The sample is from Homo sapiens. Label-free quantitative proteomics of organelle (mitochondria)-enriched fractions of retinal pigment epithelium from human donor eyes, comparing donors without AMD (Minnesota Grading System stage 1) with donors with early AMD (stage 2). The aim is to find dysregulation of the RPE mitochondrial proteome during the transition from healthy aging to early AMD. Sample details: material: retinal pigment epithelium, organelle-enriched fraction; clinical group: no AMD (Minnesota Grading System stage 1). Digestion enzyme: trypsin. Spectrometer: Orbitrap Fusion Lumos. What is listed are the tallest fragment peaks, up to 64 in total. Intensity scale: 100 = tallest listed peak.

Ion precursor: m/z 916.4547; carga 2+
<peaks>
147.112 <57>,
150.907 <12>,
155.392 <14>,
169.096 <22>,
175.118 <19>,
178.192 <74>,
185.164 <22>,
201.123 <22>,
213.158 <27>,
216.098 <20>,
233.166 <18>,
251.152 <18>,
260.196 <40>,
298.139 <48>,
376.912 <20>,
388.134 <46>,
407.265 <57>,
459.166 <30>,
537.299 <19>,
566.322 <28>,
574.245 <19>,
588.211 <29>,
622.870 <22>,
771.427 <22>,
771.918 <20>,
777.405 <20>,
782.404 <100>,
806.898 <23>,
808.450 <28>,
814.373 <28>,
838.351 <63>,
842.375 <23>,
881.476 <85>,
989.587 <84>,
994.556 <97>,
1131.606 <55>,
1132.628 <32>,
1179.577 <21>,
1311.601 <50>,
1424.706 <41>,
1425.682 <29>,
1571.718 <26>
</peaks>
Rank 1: C(pyrocam)FPAELHLVHWNAVR [likely]
Measured neutral mass: 1830.895 Da
Annotation: y1 175.118, int(PAE) 298.139, b3 388.134, b4 459.166, y9++ 566.322, b5 588.211, y13++ 771.427, y6 782.404, b7 838.351, y7 881.476, y8 994.556, y9 1131.606